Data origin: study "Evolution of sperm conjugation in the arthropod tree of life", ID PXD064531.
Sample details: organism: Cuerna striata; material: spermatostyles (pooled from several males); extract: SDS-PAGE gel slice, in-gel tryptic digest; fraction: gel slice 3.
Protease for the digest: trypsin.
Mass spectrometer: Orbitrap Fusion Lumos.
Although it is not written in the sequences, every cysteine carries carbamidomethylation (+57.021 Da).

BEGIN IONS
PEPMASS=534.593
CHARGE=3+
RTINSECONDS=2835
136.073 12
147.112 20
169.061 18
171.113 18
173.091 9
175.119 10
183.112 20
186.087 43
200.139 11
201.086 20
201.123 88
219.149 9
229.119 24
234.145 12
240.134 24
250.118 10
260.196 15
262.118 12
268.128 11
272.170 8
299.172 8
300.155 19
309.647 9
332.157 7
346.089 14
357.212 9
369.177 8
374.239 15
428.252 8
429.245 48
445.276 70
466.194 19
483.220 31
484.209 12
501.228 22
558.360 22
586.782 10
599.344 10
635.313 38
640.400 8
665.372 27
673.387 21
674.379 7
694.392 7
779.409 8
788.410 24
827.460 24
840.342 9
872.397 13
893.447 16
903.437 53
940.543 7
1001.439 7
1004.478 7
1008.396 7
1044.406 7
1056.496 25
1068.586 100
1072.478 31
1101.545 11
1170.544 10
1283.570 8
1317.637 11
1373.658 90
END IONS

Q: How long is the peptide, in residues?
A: 14 residues long.

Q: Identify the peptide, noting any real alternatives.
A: EKENPTDDDIANLK
Confidence: almost certain
Close rivals: none in contention

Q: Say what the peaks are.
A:
445.276	y4
903.437	y8
483.220	b4-H2O
240.134	b2-H2O
788.410	y7
558.360	y5
501.228	b4
673.387	y6
147.112	y1
374.239	y3
260.196	y2
346.089	internal-DDD
1101.545	y10
357.212	y3-NH3
299.172	internal-IAN
428.252	y4-NH3
369.177	b3-H2O
1044.406	b9
1004.478	y9
Another precursor seems to contribute: DLAEVAECNHQVSK (3+), giving b2 229.119, y2 234.145, b3 300.155, y7 872.397, y8 1001.439, y9 1072.478